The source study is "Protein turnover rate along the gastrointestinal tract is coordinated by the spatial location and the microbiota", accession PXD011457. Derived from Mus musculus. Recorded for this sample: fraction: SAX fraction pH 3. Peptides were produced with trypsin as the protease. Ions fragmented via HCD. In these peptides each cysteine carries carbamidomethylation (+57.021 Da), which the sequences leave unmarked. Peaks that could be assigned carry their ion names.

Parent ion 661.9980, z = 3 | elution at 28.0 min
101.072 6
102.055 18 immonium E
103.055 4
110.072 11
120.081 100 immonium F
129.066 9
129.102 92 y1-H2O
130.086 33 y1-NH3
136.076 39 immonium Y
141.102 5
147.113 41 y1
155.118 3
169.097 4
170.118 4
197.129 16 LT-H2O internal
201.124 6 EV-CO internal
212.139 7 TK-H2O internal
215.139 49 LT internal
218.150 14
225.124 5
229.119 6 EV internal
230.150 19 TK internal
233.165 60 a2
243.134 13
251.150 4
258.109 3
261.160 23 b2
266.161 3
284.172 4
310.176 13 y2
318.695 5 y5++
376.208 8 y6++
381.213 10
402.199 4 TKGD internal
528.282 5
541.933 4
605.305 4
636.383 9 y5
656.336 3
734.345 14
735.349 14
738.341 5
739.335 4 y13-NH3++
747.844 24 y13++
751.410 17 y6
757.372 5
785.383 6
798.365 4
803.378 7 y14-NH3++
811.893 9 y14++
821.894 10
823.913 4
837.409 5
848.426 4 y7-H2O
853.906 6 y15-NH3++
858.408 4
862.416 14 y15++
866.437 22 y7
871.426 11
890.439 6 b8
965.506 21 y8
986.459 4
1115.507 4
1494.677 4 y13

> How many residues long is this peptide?
Peptide length = 17 residues.

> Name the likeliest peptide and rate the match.
FLTKGDNNEVDDRGLYK, almost certain

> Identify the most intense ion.
That's immonium F at m/z 120.081, in other words the immonium ion of phenylalanine.

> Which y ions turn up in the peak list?
y1, y2, y5, y6, y7, y8, y13, y14 and y15.